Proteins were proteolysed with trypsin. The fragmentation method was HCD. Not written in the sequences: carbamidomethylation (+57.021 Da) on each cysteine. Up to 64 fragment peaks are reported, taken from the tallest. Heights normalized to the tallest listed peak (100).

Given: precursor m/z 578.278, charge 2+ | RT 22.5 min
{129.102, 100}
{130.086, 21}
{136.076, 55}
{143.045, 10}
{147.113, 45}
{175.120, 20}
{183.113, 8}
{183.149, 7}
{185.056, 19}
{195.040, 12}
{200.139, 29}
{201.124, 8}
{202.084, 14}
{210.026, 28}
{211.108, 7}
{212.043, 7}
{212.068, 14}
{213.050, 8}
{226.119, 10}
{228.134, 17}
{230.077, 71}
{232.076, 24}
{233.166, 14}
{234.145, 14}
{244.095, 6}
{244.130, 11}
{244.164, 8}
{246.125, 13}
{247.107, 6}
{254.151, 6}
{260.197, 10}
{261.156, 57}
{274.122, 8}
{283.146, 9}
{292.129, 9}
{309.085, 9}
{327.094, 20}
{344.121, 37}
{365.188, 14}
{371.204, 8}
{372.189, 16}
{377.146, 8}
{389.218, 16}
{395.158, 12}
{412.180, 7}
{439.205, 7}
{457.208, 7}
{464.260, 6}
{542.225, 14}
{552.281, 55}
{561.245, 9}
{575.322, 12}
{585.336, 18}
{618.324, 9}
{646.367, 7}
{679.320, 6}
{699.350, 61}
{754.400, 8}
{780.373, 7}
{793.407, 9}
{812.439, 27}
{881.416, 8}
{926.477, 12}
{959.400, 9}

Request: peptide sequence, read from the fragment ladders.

The uncharged mass of the precursor at m/z 578.278 (2+) is 1154.541 Da.

y ions read from the C-terminal end; the starting point is water plus a proton (19.018):
y1 147.113: +128.095 = K
y2 261.156: +114.043 = N
y3 389.218: +128.062 = Q
y4 552.281: +163.063 = Y
y5 699.350: +147.069 = F
y6 812.439: +113.089 = L/I
y7 926.477: +114.038 = N
From the last y ion to the whole peptide (MH+): 229.07 = a gap consistent with D + N

For the b series, read from the N-terminus and start from a proton (1.007):
b2 230.077: +229.070 = a gap consistent with D + N
b3 344.121: +114.044 = N
b4 457.208: +113.087 = L/I

Result: (229.070 Da)NLFYQNK, incomplete where a mass is shown. L = Leu or Ile.

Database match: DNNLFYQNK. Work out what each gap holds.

DN weighs 229.070, for the gap of 229.070.
The peptide's calculated mass is 1154.536 Da.

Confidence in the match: very strong, 99%
Fragment assignments: 129.102 (y1-18), 130.086 (y1-17), 136.076 (imm Y), 147.113 (y1), 200.139 (int NL-28), 202.084 (a2), 212.068 (b2-18), 213.050 (b2-17), 228.134 (int NL), 230.077 (b2), 244.130 (y2-17), 261.156 (y2), 292.129 (int YQ), 327.094 (b3-17), 344.121 (b3), 371.204 (y3-18), 372.189 (y3-17), 389.218 (y3), 457.208 (b4), 552.281 (y4), 699.350 (y5), 812.439 (y6), 926.477 (y7)